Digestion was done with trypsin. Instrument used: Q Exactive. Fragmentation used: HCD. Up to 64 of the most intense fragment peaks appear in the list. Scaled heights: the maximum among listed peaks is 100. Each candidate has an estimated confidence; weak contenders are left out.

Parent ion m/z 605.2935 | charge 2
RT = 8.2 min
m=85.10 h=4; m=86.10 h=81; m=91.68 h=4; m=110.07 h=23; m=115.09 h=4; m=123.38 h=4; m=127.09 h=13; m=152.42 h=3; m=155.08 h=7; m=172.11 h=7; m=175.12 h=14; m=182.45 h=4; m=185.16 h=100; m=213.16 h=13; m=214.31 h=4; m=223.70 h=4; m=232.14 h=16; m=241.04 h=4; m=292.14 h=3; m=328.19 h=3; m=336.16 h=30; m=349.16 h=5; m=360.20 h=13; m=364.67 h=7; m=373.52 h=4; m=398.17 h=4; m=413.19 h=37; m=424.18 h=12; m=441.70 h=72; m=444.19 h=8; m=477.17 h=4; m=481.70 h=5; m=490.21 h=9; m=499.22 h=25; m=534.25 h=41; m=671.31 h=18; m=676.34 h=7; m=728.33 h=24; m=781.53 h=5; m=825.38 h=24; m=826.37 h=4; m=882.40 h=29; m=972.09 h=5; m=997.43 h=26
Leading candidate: LVDGPGHC[+71.0371]QGR 90%
Mods: propionamide on C8
Theoretical neutral mass: 1208.5720 Da
Mass error: +0.3 ppm
Precursor neutral mass: 1208.572 Da
Order not fixed by the main ion series: L1-V2
Identified fragments:
185.16: a2
86.10: imm L/I
441.70: y8++
534.25: y4
413.19: y7++
336.16: y5++
882.40: y8
997.43: y9
499.22: y9++
825.38: y7
728.33: y6
110.07: imm H
671.31: y5
232.14: y2
175.12: y1
360.20: y3
213.16: b2
127.09: int(GP-CO)
490.21: y9-H2O++
155.08: int(GP)
676.34: b7
364.67: y6++
349.16: int(GPGH)
328.19: b3